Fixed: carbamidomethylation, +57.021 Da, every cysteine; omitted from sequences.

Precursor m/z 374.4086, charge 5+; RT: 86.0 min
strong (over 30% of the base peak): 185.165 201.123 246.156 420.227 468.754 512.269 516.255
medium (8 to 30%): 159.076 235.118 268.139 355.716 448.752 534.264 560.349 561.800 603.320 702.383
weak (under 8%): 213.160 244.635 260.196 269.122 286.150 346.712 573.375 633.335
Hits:
* ERFTVLVSPHVNKDAR: confident
Modifications: none; Elemental formula: C82H134N26O24; Monoisotopic mass: 1867.0064 Da; Error: +0.1 ppm; Explained intensity: 86%; Bonds covered: 10 of 15; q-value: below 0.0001; Protein match: Small ribosomal subunit protein uS10 (rpsJ, Q88QN6); Location: 47-62; Stretches of unproven order: E1-R2, F3-T4, N12-D14, A15-R16
Interpreted peaks:
y2 246.16
y7++ 420.23
y8++ 468.75
internal VL-CO 185.17
internal TV 201.12
y9++ 512.27
b4-H2O 516.26
b4 534.26
y6 702.38
b2-H2O 268.14
y5 603.32
internal PH 235.12
y10++ 561.80
internal VL 213.16
b2 286.15
b2-NH3 269.12
b5 633.34

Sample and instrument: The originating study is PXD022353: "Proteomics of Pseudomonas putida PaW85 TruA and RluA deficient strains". Taxon: Pseudomonas putida KT2440. The sample: strain: PaW85 (KT2440 isogenic); material: whole cells; genotype: truA deletion; medium: M9 glucose + casamino acids; time: mid-log phase. Protein digestion was performed with trypsin. Instrument of acquisition: LTQ Orbitrap XL.